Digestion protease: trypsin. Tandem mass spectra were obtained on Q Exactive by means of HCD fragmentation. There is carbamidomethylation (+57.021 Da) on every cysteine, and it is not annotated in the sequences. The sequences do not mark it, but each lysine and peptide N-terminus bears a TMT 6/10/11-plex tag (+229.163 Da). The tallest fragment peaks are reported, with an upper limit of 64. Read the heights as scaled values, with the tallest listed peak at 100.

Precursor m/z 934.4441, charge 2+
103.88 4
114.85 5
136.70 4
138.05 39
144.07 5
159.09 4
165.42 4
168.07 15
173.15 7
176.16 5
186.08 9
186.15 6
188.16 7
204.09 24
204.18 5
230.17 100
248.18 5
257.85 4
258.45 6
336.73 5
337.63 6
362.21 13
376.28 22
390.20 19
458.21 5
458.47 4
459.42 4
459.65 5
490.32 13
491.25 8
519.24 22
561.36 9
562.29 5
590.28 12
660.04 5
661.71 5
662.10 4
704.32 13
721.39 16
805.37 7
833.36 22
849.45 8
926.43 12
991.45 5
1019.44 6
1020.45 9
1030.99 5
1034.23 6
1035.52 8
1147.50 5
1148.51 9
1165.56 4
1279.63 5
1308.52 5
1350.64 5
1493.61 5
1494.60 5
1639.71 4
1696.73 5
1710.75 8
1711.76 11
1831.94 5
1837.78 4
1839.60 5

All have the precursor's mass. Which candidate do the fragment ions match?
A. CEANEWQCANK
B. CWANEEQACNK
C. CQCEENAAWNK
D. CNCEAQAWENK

Select A (CEANEWQCANK). Match counts for b and y ions: 13 for A, 7 for B, 4 for C and 3 for D.

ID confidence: 99%
Labelled peaks: {"whole tag": 230.17, "b2": 519.24, "b5": 833.36, "y1": 376.28, "b1": 390.20, "y4": 721.39, "y2": 490.32, "a1": 362.21, "b4": 704.32, "b3": 590.28, "y3": 561.36, "y6": 1035.52, "a2": 491.25, "y5": 849.45, "a5": 805.37, "b6": 1019.44, "b7": 1147.50, "a3": 562.29, "a6": 991.45, "immonium W": 159.09}